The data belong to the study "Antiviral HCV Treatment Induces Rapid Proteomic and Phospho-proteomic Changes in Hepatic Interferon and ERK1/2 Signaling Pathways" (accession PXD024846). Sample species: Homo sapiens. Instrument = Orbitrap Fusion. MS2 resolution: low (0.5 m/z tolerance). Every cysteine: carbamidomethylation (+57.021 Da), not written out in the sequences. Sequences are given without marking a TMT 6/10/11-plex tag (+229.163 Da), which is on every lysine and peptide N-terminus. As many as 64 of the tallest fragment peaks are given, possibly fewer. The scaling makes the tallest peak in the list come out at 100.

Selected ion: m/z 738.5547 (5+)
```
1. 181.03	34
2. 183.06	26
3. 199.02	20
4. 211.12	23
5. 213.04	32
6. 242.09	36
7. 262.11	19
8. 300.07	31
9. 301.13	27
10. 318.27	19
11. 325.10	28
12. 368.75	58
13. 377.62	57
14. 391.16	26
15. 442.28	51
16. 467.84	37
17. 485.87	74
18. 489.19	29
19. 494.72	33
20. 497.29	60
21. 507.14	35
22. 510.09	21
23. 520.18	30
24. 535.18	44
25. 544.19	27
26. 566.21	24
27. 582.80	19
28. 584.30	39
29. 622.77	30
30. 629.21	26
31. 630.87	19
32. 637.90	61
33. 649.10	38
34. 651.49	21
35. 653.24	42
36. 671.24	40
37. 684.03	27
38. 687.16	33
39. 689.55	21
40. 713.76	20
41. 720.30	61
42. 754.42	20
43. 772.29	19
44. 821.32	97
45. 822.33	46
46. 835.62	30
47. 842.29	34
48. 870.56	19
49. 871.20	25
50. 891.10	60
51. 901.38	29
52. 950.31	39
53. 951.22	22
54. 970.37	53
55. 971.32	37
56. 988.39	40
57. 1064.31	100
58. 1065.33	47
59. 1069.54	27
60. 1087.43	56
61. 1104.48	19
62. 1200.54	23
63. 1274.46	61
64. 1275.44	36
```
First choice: APVSSTESVIQSNT[Phospho]PTPPPSQPLNETAEEESR (40%); else APVSSTESVIQSNTPT[Phospho]PPPSQPLNETAEEESR (30%); else APVSSTESVIQS[Phospho]NTPTPPPSQPLNETAEEESR (25%)
Localization is not certain.
Interpreted peaks under the best match:
  262.11 y2
  391.16 y3
  520.18 y4
  649.10 y5
  325.10 y5^2
  720.30 y6
  821.32 y7
  950.31 y8
  1064.31 y9
  1274.46 y11
  637.90 y11^2
  842.29 y15^2
  891.10 y16^2
  497.29 b3
  584.30 b4
  671.24 b5
  772.29 b6
  901.38 b7
  988.39 b8
  1087.43 b9
  544.19 b9^2
  1200.54 b10
  566.21 b4-H2O
  653.24 b5-H2O
  970.37 b8-H2O
  1069.54 b9-H2O
  822.33 y7 M+1
  951.22 y8 M+1
  971.32 b8-H2O M+1
  1065.33 y9 M+1
  1275.44 y11 M+1